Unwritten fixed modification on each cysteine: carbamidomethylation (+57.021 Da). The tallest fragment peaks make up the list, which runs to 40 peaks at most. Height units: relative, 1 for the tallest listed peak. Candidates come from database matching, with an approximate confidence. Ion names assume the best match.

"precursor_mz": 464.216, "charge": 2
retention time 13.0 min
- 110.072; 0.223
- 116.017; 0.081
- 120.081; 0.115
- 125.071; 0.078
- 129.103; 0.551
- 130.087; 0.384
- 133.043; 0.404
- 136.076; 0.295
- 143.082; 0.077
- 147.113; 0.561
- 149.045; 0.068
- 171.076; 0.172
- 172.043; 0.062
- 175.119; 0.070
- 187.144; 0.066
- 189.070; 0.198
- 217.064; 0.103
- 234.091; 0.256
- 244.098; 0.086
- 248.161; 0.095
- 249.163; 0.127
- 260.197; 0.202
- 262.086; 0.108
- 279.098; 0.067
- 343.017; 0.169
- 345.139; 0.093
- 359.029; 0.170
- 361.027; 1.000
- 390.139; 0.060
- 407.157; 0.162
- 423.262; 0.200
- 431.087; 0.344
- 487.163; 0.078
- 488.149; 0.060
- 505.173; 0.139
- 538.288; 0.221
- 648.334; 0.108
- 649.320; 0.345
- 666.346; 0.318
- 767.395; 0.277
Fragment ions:
147.113,y1 +K
260.197,y2 +L
423.262,y3 +Y
538.288,y4 +D
666.346,y5 +Q
767.395,y6 +T
262.086,b2 +CT
505.173,b4 +QD
129.103,y1-H2O
130.087,y1-NH3
648.334,y5-H2O
649.320,y5-NH3
487.163,b4-H2O
488.149,b4-NH3
133.043,a1
234.091,a2
279.098,int DY
345.139,int TQD
407.157,int QDY
136.076,Y immonium
Best candidate: CTQDYLK - high, 99%
PTMs: only the fixed ones
Monoisotopic mass: 926.4168 Da
Explained intensity: 59%
Cleavages seen: 6 of 6
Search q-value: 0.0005
From protein: Histone demethylase JHD2 (JHD2, P47156)
Protein positions: 681-687
Species: Saccharomyces cerevisiae
Measured neutral mass: 926.417 Da

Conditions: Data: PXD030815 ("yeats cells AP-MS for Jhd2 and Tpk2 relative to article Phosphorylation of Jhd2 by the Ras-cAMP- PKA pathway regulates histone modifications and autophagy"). The material is from Saccharomyces cerevisiae. Sample details: material: affinity-purified protein complexes from cell lysate; medium: YPD rich medium; time: grown to OD600 1.0; extract: anti-FLAG or IgG bead affinity purification, on-bead trypsin digest. For digestion, trypsin was used. Spectra were acquired by HCD fragmentation; the instrument was Q Exactive HF.